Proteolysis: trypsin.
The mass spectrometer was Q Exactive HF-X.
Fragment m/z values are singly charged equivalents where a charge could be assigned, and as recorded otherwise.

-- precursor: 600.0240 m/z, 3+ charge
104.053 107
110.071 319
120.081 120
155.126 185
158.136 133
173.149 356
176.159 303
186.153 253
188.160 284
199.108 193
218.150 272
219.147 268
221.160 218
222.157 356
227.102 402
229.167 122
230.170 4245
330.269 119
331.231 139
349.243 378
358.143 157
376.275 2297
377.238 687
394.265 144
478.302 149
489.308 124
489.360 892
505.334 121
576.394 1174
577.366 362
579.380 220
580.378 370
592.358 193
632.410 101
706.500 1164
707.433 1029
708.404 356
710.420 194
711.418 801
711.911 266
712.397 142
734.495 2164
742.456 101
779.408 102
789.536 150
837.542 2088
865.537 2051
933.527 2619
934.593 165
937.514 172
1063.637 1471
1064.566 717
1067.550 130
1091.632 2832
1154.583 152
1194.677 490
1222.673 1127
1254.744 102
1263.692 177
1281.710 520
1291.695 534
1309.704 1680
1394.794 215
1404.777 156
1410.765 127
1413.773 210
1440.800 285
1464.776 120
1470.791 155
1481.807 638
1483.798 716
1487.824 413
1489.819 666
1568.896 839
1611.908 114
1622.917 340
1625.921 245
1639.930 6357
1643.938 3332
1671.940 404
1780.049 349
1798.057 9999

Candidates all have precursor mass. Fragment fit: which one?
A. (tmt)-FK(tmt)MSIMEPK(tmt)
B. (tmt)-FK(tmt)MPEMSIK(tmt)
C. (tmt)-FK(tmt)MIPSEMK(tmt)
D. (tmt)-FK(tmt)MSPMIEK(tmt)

It is B, (tmt)-FK(tmt)MPEMSIK(tmt). Ion matches (b and y): 8 for A, 13 for B, 8 for C and 8 for D.

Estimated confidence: high, 99%
Ion assignments:
  1798.057 prec
  230.170 cleaved tag
  1091.632 b5
  933.527 y6
  376.275 y1
  734.495 b2
  837.542 a3
  865.537 b3
  1309.704 b7
  1063.637 a5
  576.394 y3
  706.500 a2
  1222.673 b6
  707.433 y4
  489.360 y2
  711.418 y8(2+)
  1064.566 y7
  377.238 b1
  1291.695 b7-18
  1281.710 a7
  1194.677 a6
  349.243 a1
  358.143 int MPE
  1404.777 b8-18
  120.081 imm(F)
  104.053 imm(M)